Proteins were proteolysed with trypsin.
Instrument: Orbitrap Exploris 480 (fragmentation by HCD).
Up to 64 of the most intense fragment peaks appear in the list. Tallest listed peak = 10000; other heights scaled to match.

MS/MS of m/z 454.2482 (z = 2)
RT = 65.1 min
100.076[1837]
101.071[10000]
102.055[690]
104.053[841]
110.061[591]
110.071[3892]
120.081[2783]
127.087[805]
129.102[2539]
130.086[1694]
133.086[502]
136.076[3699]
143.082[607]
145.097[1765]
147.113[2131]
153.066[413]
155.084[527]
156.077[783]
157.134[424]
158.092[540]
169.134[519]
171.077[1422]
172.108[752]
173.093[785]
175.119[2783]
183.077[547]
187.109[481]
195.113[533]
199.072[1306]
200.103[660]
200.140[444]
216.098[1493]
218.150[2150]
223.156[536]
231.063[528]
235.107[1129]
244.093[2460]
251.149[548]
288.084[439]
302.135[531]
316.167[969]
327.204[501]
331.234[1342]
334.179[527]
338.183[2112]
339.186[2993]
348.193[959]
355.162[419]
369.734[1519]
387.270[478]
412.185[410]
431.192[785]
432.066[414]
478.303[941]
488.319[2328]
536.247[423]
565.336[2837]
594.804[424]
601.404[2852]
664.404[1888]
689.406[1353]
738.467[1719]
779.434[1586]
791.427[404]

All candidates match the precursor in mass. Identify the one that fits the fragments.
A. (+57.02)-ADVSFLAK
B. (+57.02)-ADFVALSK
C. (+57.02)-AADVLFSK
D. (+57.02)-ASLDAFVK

The answer is A.

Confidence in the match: strong
Matched peaks:
- a1, 101.07
- immonium F, 120.08
- y1-H2O, 129.10
- y1-NH3, 130.09
- y1, 147.11
- y2-H2O, 200.14
- a2, 216.10
- y2, 218.15
- b2, 244.09
- internal DVS, 302.14
- internal VSF-H2O, 316.17
- y3, 331.23
- internal VSF, 334.18
- internal SFL, 348.19
- b4-H2O, 412.19
- y4, 478.30
- y5, 565.34
- y6, 664.40
- y7, 779.43